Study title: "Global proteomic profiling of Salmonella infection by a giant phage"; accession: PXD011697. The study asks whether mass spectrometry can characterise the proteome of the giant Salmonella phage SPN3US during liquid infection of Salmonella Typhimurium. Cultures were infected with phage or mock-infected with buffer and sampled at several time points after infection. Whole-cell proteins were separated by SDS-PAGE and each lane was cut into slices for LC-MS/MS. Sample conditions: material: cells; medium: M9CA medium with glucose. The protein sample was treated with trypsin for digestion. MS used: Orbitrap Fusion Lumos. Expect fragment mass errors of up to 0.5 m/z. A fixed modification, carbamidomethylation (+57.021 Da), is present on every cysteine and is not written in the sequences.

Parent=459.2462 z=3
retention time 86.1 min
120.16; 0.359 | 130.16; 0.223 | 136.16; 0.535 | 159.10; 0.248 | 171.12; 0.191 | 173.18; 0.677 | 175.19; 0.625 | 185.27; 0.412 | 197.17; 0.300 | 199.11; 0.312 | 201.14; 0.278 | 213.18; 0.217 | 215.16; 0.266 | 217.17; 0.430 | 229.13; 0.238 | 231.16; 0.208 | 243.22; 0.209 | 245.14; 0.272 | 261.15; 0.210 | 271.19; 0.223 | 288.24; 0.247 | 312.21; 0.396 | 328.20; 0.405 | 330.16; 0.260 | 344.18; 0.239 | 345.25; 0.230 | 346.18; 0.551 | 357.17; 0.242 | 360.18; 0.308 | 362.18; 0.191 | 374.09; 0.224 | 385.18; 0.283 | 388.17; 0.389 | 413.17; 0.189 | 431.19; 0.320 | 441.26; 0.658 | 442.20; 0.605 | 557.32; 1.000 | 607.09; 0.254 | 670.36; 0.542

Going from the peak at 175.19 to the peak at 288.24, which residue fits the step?
The two peaks differ by 113.05; this matches leucine or isoleucine (L/I), residue mass 113.08.

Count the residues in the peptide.
It contains 13 residues.

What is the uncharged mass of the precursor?
Evaluating 3 × (m/z − 1.00728) gives 1374.717 Da.

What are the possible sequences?
DSGSEMVLVGLLR
Estimated probability: 99%

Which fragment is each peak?
y5 at 557.32; y1 at 175.19; y6 at 670.36; y7++ at 385.18; y3++ at 201.14; b6 at 607.09; y2 at 288.24; y2-NH3 at 271.19

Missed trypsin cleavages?
Missed sites: 0.

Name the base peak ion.
Peak m/z 557.32 -> y5: the last 5 residues (VGLLR), charge 1+.

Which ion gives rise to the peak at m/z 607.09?
The peak at m/z 607.09 comes from b6, that is, the first 6 residues (DSGSEM), charge 1+.